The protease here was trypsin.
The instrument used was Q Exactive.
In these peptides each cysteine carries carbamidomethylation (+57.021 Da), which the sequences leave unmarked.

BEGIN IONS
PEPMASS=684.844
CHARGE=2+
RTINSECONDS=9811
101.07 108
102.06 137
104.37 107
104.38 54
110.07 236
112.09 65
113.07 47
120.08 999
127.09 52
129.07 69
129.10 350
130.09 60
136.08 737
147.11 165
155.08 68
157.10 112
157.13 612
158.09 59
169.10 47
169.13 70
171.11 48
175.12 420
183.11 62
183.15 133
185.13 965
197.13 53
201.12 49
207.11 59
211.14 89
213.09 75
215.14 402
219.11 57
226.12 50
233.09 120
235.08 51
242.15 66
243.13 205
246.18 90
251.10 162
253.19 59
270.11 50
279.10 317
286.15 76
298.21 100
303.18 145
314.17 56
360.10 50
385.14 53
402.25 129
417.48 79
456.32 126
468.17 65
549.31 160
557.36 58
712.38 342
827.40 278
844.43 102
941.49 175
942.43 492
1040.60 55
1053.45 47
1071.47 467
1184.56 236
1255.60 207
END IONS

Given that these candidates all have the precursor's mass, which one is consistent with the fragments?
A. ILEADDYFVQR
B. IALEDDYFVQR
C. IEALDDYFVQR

Answer: B
Series b and y, matched ions: 8 for A, 12 for B and 10 for C.

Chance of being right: 99%
What each peak is:
- 101.07: immonium Q
- 102.06: immonium E
- 112.09: immonium R-NH3
- 120.08: immonium F
- 136.08: immonium Y
- 157.13: a2
- 158.09: y1-NH3
- 175.12: y1
- 185.13: b2
- 215.14: internal LE-CO
- 243.13: internal LE
- 251.10: internal DY-CO
- 279.10: internal DY
- 286.15: y2-NH3
- 298.21: b3
- 303.18: y2
- 314.17: internal ALE
- 360.10: internal EDD
- 402.25: y3
- 549.31: y4
- 712.38: y5
- 827.40: y6
- 942.43: y7
- 1053.45: y8-H2O
- 1071.47: y8
- 1184.56: y9
- 1255.60: y10